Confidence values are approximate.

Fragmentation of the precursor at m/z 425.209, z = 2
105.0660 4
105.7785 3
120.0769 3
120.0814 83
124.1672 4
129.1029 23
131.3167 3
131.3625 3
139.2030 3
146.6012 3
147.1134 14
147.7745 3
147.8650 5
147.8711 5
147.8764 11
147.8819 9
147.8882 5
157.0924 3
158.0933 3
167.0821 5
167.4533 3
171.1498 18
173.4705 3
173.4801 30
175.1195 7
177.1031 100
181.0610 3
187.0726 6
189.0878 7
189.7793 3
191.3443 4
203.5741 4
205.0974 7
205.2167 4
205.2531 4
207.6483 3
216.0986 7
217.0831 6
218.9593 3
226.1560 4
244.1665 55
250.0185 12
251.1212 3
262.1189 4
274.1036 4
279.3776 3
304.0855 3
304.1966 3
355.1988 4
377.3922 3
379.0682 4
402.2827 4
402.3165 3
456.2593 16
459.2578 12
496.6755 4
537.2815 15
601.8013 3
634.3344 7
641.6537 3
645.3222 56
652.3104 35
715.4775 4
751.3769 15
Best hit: GFGESQPK (confidence 0.95)
Molecular formula: C37H56N10O13; Calculated monoisotopic mass: 848.4028 Da; Bond coverage: 5 of 7; From protein: OmpA family protein (DVU_1422, Q72C62); Residues: 330-337; Measured neutral mass: 848.403 Da; Order not shown by the fragments: G1-F2, S5-Q6
Assignments:
105.0660 4 ?
105.7785 3 ?
120.0769 3 ?
120.0814 83 immonium F
124.1672 4 ?
129.1029 23 y1-H2O
131.3167 3 ?
131.3625 3 ?
139.2030 3 ?
146.6012 3 ?
147.1134 14 y1
147.7745 3 ?
147.8650 5 ?
147.8711 5 ?
147.8764 11 ?
147.8819 9 ?
147.8882 5 ?
157.0924 3 ?
158.0933 3 ?
167.0821 5 ?
167.4533 3 ?
171.1498 18 ?
173.4705 3 ?
173.4801 30 ?
175.1195 7 ?
177.1031 100 a2
181.0610 3 ?
187.0726 6 GE internal
189.0878 7 ES-CO internal
189.7793 3 ?
191.3443 4 ?
203.5741 4 ?
205.0974 7 b2
205.2167 4 ?
205.2531 4 ?
207.6483 3 ?
216.0986 7 SQ internal
217.0831 6 ES internal
218.9593 3 ?
226.1560 4 y2-H2O
244.1665 55 y2
250.0185 12 ?
251.1212 3 ?
262.1189 4 b3
274.1036 4 GES internal
279.3776 3 ?
304.0855 3 ?
304.1966 3 ?
355.1988 4 y3-NH3
377.3922 3 ?
379.0682 4 ?
402.2827 4 ?
402.3165 3 ?
456.2593 16 ?
459.2578 12 y4
496.6755 4 ?
537.2815 15 ?
601.8013 3 ?
634.3344 7 ?
641.6537 3 ?
645.3222 56 y6
652.3104 35 ?
715.4775 4 ?
751.3769 15 ?

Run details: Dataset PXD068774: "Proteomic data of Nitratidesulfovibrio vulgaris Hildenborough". Taxonomy: Nitratidesulfovibrio vulgaris str. Hildenborough. Cell pellets freeze-thaw lysed, deoxycholate, DTT/IAA, in-solution trypsin digestion, BSA spike, C18 ziptip desalting; nanoLC C18 120-min gradient, Orbitrap Fusion positive mode, CID MS2 in ion trap, label-free. The digesting enzyme was trypsin. The mass spectrometer used was Orbitrap Fusion, with HCD as the fragmentation method.